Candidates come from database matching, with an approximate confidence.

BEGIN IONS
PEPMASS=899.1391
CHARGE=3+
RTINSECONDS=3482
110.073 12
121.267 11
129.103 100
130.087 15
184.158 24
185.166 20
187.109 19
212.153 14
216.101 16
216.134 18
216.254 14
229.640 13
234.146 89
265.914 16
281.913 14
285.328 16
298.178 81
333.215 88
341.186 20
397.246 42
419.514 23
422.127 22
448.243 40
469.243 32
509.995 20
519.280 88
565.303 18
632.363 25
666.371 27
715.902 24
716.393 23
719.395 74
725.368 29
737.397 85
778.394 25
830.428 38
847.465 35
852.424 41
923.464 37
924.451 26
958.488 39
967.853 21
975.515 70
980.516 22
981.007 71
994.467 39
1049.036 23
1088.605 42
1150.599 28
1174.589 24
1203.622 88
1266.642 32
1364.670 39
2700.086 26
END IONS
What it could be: {"TGLSQLHN(+0.98)ALNDVKDIQQSLADVSK": "firm, 98%"}
Molecular formula: C114H191N33O42
Calculated mass: 2694.3824 Da
Mass error: +4.8 ppm
Explained intensity: 65%
Protein: Exocyst complex component 3 (EXOC3, O60645)
Location: 60-84
Organism: Homo sapiens
Precursor neutral mass: 2694.395 Da
Peak identities:
| m/z | ion |
|---|---|
| 234.146 | y2 |
| 333.215 | y3 |
| 448.243 | y4 |
| 519.280 | y5 |
| 632.363 | y6 |
| 719.395 | y7 |
| 847.465 | y8 |
| 975.515 | y9 |
| 1088.605 | y10 |
| 1203.622 | y11 |
| 666.371 | y12(2+) |
| 715.902 | y13(2+) |
| 830.428 | y15(2+) |
| 737.397 | b7 |
| 852.424 | b8 |
| 923.464 | b9 |
| 1150.599 | b11 |
| 1364.670 | b13 |
| 129.103 | y1-H2O |
| 130.087 | y1-NH3 |
| 216.134 | y2-H2O |
| 958.488 | y9-NH3 |
| 341.186 | b4-H2O |
| 469.243 | b5-H2O |
| 1266.642 | b24-NH3(2+) |
| 187.109 | int. VS |
| 216.101 | int. SQ |
| 110.073 | immonium H |

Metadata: Sampled organism(s): Homo sapiens. Enzyme: trypsin. Frag. method: HCD.